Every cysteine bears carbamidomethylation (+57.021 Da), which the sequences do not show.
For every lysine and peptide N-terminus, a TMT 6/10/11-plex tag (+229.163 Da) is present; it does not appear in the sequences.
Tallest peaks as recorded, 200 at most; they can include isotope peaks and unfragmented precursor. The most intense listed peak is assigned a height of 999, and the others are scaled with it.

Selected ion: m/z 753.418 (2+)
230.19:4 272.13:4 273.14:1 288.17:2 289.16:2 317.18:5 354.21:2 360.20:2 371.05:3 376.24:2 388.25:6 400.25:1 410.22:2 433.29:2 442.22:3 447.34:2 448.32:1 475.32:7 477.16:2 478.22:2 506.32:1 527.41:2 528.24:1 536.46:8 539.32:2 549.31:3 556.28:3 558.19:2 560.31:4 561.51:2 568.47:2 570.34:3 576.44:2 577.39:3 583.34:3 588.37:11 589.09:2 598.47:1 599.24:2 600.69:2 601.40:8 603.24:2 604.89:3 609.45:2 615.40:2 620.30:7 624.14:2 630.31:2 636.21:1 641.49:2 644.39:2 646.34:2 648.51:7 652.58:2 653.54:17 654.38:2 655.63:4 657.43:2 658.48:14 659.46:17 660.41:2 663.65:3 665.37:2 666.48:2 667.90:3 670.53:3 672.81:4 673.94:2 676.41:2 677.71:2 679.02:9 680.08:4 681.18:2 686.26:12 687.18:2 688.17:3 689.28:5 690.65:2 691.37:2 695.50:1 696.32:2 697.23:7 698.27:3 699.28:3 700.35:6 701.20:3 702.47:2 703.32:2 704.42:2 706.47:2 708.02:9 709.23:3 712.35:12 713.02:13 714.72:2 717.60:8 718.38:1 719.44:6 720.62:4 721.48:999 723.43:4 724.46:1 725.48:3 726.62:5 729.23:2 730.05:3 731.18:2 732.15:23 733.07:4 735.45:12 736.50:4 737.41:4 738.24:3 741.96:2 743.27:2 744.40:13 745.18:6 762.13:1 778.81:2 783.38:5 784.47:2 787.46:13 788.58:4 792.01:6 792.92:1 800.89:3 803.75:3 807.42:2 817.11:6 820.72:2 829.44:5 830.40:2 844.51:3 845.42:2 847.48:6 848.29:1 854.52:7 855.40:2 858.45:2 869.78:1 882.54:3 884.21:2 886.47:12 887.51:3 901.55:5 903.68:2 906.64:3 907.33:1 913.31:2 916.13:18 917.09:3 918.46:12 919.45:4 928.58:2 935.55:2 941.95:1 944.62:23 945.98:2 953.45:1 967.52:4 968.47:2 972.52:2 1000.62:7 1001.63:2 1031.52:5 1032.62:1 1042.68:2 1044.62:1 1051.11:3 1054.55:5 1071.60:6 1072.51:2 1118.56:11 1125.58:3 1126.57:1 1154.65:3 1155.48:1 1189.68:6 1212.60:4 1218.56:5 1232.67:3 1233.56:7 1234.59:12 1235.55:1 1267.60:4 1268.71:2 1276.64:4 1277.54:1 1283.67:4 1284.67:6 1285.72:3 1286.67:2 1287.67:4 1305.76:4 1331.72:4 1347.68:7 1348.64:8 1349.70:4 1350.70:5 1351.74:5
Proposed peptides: {"SASLAQVNAM(+15.99)LR": "probable, 90%"}
Modified residues: oxidation on M10; Matched intensity: 0%; Bonds covered: 0 of 11; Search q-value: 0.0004; Protein: Rootletin (Crocc, Q8CJ40); Protein's organism: Mus musculus
Peak identities: -

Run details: Sample source (organism): Mus musculus. The protease used was trypsin. MS/MS on Orbitrap Fusion Lumos, fragmentation by CID. Expect fragment mass errors of up to 0.5 m/z.